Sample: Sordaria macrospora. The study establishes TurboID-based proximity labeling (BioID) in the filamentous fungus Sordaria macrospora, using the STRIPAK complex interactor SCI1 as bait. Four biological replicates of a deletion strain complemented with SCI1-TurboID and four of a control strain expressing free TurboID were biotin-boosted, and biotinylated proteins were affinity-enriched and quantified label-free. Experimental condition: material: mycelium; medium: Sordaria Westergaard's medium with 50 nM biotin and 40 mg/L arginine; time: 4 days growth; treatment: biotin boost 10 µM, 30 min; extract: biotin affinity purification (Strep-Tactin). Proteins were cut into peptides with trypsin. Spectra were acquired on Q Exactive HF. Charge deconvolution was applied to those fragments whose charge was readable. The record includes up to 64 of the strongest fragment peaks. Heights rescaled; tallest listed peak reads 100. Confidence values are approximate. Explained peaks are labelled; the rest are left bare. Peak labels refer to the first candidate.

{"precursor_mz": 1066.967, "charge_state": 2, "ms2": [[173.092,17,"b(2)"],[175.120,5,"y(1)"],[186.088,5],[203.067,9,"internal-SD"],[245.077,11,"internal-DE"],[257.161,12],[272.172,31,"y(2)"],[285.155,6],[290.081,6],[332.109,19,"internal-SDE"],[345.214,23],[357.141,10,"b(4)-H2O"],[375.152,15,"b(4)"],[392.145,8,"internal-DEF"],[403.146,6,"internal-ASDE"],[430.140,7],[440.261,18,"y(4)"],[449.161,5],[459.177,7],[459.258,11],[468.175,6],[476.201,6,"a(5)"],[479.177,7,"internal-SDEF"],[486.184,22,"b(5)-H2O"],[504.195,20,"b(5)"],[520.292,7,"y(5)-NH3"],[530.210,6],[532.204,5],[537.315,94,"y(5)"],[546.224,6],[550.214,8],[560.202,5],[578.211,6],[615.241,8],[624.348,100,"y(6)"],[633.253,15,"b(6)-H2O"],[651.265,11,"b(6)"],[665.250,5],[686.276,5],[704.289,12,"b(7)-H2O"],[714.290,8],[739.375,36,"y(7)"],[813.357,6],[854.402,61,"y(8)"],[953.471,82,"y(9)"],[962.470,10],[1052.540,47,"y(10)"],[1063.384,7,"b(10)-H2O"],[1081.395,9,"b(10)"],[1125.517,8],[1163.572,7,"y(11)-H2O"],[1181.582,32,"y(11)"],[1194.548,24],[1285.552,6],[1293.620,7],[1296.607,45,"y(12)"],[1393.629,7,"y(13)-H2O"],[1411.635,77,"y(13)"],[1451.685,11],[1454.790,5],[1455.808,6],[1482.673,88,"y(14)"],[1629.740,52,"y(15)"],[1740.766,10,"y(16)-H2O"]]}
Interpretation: TASDEFADDEVVDDSPPAPR
Certainty: 99%
Matched intensity: 81%
Bonds covered: 16 of 19
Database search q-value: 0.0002